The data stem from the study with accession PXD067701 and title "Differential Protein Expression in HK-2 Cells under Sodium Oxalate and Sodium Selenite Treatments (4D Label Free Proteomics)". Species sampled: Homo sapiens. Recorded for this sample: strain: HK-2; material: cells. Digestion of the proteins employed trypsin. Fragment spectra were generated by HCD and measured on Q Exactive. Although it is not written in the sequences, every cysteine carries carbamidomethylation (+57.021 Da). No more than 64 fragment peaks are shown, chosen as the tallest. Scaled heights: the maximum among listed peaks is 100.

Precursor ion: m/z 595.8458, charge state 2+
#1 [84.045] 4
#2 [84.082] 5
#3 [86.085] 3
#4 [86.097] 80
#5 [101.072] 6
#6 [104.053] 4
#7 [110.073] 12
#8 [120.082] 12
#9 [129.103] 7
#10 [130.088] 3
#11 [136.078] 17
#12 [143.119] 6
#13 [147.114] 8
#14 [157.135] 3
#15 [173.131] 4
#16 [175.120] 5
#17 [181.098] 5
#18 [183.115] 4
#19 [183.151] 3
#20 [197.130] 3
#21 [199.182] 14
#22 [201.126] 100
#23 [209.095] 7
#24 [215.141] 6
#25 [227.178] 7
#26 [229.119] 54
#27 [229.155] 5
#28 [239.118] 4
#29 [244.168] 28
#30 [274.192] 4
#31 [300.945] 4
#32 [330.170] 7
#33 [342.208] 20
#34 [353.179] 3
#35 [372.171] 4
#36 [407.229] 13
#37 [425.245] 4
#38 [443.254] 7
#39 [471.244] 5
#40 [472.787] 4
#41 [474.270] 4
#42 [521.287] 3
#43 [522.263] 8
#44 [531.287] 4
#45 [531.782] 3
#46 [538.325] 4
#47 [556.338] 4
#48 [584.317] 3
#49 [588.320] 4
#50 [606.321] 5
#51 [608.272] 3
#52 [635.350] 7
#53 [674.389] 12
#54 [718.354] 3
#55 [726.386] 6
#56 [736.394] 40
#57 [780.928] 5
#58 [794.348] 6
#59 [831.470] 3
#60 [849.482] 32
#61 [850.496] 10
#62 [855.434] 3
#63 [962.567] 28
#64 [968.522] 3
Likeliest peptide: DILLTLDYPK
Match probability: 99%
Mods: none
Monoisotopic mass: 1189.6594 Da
Matched intensity: 73%
Source protein: Procollagen-lysine,2-oxoglutarate 5-dioxygenase 2 (PLOD2, O00469)
Species: Homo sapiens
Measured neutral mass: 1189.677 Da
Specificity: one end was not made by the enzyme
Ion assignments: {"y1": 147.114, "y2": 244.168, "y3": 407.229, "y4": 522.263, "y5": 635.350, "y6": 736.394, "y7": 849.482, "y7 2+": 425.245, "y8": 962.567, "y9 2+": 538.325, "b2": 229.119, "b3": 342.208, "b5": 556.338, "y1-H2O": 129.103, "y1-NH3": 130.088, "y7-H2O": 831.470, "y8-H2O 2+": 472.787, "a2": 201.126, "internal-LT-H2O": 197.130, "internal-IL-CO": 199.182, "internal-LT": 215.141, "internal-IL": 227.178, "internal-TLD": 330.170, "internal-LTLD": 443.254, "imm(K-NH3)": 84.082, "imm(L/I)": 86.097, "imm(Y)": 136.078}